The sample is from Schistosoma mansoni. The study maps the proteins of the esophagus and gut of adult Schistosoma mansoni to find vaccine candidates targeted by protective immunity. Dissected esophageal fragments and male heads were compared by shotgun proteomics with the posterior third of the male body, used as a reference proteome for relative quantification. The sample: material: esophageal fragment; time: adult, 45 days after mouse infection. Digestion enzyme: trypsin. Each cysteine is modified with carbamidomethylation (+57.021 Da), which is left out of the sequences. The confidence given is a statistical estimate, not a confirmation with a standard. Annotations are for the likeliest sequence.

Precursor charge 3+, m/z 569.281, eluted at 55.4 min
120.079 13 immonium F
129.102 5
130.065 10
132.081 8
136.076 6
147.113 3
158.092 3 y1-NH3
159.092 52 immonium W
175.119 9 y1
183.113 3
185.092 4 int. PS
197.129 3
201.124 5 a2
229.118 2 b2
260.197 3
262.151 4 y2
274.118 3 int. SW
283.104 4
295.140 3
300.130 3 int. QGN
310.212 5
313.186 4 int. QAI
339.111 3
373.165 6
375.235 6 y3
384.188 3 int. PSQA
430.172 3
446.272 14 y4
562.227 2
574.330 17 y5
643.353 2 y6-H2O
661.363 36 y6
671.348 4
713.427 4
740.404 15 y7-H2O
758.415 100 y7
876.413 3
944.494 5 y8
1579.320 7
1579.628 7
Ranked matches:
- LDQGNFSWPSQAISR (confidence 99%)
Calculated mass: 1704.8220 Da
Intensity explained: 76%
Organism: Schistosoma mansoni
Residues the ladder does not order: L1-D2, Q3-S7